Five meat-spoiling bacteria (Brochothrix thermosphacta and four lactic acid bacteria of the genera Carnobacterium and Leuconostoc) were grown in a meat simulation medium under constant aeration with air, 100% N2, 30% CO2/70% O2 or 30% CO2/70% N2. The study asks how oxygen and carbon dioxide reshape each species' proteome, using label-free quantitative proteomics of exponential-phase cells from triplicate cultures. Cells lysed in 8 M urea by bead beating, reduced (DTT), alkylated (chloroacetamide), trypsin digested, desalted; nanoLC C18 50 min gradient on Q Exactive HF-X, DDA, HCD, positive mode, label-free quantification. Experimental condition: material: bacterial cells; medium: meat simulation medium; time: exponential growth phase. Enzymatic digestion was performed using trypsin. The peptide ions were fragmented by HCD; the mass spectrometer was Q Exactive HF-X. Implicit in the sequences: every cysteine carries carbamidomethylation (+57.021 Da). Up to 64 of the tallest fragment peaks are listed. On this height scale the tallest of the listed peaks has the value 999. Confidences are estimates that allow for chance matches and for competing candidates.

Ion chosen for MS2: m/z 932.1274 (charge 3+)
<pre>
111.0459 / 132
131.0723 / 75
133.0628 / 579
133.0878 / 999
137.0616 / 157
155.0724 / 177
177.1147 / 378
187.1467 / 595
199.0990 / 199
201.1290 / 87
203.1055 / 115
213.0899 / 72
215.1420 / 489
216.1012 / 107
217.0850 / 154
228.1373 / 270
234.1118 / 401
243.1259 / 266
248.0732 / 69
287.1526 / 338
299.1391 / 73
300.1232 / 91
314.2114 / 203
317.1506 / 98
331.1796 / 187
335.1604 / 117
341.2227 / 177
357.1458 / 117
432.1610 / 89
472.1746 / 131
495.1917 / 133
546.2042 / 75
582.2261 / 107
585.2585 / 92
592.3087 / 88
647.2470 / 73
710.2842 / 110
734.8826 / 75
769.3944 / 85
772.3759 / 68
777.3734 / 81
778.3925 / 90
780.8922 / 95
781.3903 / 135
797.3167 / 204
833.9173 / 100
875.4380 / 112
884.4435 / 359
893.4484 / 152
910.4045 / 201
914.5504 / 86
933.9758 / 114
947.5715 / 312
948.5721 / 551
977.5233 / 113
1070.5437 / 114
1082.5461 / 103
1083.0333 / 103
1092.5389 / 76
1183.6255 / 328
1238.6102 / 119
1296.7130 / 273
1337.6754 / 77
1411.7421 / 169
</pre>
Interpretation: TIVYNVNHEILDGSETVISGASCTTN
Confidence: very strong
Competing matches: n/a
Molecular formula: C117H188N32O45S | Theoretical neutral mass: 2793.3127 Da | Precursor error: +17.0 ppm | Explained intensity: 47% | Protein match: Glyceraldehyde-3-phosphate dehydrogenase (gap, A0A2R7ZY66) | Order not shown by the fragments: T1-I2, Y4-E9, E15-T16, G20-A21
Matched peaks:
mz,ion
133.0628,y1
187.1467,a2
203.1055,TT internal
215.1420,b2
216.1012,y2-H2O
217.0850,y2-NH3
234.1118,y2
248.0732,SC internal
314.2114,b3
317.1506,y3-H2O
335.1604,y3
495.1917,y4
582.2261,y5
592.3087,b10^2+
710.2842,y7
734.8826,b13^2+
769.3944,b14-H2O^2+
778.3925,b14^2+
797.3167,y8
833.9173,b15-H2O^2+
884.4435,b16-H2O^2+
893.4484,b16^2+
910.4045,y9
933.9758,b17-H2O^2+
1070.5437,b9
1183.6255,b10
1296.7130,b11
1411.7421,b12